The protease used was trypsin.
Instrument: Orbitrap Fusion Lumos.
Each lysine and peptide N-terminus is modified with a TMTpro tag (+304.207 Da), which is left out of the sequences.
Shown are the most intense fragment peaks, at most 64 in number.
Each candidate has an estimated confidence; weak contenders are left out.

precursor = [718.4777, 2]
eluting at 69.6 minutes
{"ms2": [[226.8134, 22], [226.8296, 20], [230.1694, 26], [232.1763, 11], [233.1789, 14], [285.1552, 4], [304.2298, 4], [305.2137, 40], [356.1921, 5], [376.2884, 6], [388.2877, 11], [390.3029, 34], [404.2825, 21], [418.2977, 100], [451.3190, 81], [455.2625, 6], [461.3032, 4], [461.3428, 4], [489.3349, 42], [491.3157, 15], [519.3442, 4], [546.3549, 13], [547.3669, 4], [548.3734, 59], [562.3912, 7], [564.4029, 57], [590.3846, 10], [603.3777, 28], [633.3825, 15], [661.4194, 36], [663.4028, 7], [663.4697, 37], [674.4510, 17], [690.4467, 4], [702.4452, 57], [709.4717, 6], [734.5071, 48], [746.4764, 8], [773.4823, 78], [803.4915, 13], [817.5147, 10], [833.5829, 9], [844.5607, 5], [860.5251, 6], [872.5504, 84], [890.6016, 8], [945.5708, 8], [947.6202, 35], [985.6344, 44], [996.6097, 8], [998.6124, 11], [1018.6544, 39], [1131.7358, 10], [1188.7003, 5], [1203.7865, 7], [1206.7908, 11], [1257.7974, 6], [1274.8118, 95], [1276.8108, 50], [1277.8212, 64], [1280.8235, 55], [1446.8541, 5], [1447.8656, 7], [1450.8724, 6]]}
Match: LAGGVAVIK (confident)
Chemical formula: C54[13C]14H120N12[15N]4O16 | Mass error: -0.8 ppm | Intensity explained: 56% | Cleavages seen: 8 of 8 | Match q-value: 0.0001 | Neutral mass: 1434.941 Da
Fragment assignments:
285.16 → internal AGGV
305.21 → intact tag
390.30 → a1
418.30 → b1
451.32 → y1
461.34 → a2
489.33 → b2
546.35 → b3
564.40 → y2
603.38 → b4
663.47 → y3
674.45 → a5
702.45 → b5
709.47 → prec-H2O++
734.51 → y4
773.48 → b6
833.58 → y5
844.56 → a7
872.55 → b7
890.60 → y6
947.62 → y7
985.63 → b8
1018.65 → y8